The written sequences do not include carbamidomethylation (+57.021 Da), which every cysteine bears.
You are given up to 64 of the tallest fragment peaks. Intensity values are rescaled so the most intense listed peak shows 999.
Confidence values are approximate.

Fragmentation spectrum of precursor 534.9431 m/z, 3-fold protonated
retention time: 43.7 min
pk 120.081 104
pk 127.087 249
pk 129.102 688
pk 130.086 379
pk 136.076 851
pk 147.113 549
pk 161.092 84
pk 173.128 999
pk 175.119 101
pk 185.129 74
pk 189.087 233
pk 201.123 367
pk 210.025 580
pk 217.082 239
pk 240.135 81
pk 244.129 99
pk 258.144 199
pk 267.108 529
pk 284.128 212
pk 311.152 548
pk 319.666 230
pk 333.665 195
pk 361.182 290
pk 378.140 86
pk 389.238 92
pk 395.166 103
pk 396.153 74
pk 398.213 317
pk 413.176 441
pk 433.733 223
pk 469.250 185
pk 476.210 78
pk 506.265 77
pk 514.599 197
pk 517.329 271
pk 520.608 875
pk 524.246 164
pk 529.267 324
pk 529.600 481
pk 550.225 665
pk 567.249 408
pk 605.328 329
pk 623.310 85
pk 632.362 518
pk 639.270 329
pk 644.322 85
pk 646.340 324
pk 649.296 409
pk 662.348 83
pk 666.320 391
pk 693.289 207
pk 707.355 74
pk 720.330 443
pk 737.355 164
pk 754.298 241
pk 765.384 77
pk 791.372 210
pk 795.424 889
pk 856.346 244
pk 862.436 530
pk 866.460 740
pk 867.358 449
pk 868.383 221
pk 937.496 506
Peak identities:
mz,ion
147.113,y_1 +K
389.238,y_3 +LE
517.329,y_4 +K
632.362,y_5 +D
795.424,y_6 +Y
398.213,y_6++
866.460,y_7 +A
433.733,y_7++
937.496,y_8 +A
469.250,y_8++
567.249,b_4
284.128,b_4++
666.320,b_5 +V
333.665,b_5++
737.355,b_6 +A
129.102,y_1-H2O
130.086,y_1-NH3
258.144,y_2-H2O
550.225,b_4-NH3
649.296,b_5-NH3
720.330,b_6-NH3
791.372,b_7-NH3
529.267,parent-NH3+++
244.129,internal DK
136.076,imm. Y
529.600,parent-NH3+++ isotope
Putative peptide: [Carbamyl]-HEEKVAAYDKLEK
Posterior probability: 55%
Could also be: HEEK[Carbamyl]VAAYDKLEK 45%

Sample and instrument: Sample organism: Homo sapiens. Digest: trypsin. Spectra were acquired by HCD fragmentation.